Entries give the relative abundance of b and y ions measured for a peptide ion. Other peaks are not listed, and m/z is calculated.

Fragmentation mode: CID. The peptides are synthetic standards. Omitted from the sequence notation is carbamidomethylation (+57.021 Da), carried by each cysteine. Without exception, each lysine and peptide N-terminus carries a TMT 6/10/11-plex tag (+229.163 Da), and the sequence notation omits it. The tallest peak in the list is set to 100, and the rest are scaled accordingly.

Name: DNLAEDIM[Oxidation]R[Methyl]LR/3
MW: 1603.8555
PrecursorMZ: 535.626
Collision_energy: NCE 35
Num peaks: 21
175.119 13 y1
229.664 5 y3 2+
288.203 9 y2
345.197 9 b1
359.723 66 y5 2+
417.237 33 y6 2+
458.320 5 y3
459.240 17 b2
481.758 6 y7 2+
517.277 20 y8 2+
572.324 30 b3
573.819 9 y9 2+
605.355 1 y4
630.840 9 y10 2+
643.361 24 b4
659.337 19 b9 2+
715.879 37 b10 2+
718.439 4 y5
772.404 30 b5
887.431 100 b6
1000.515 3 b7

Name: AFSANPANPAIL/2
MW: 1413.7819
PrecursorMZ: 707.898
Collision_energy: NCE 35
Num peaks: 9
245.186 3 y2
413.276 49 y4
527.319 6 y5
606.345 3 b4
695.409 9 y7
720.388 17 b5
888.478 9 b7
1002.521 100 b8
1170.610 6 b10

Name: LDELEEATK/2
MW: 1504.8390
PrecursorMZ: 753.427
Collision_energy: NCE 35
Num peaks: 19
343.254 27 b1
376.276 81 y1
403.727 3 y5 2+
458.281 100 b2
460.269 3 y6 2+
477.323 38 y2
524.790 2 y7 2+
548.361 65 y3
587.324 58 b3
677.403 69 y4
700.408 59 b4
806.446 38 y5
829.450 60 b5
919.530 68 y6
958.493 65 b6
1029.530 44 b7
1048.572 79 y7
1130.578 48 b8
1163.599 38 y8

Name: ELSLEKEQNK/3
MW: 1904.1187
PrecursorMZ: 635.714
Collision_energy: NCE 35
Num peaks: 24
188.642 3 y1 2+
359.213 46 b1
376.276 29 y1
472.297 32 b2
490.319 28 y2
552.843 100 y5 2+
559.329 23 b3
579.860 46 b6 2+
617.364 46 y6 2+
618.377 63 y3
644.382 42 b7 2+
672.413 19 b4
673.906 25 y7 2+
708.411 47 b8 2+
717.422 60 y8 2+
747.420 27 y4
765.432 7 b9 2+
773.964 95 y9 2+
801.456 54 b5
1104.678 3 y5
1158.714 2 b6
1233.720 1 y6
1287.756 2 b7
1415.815 2 b8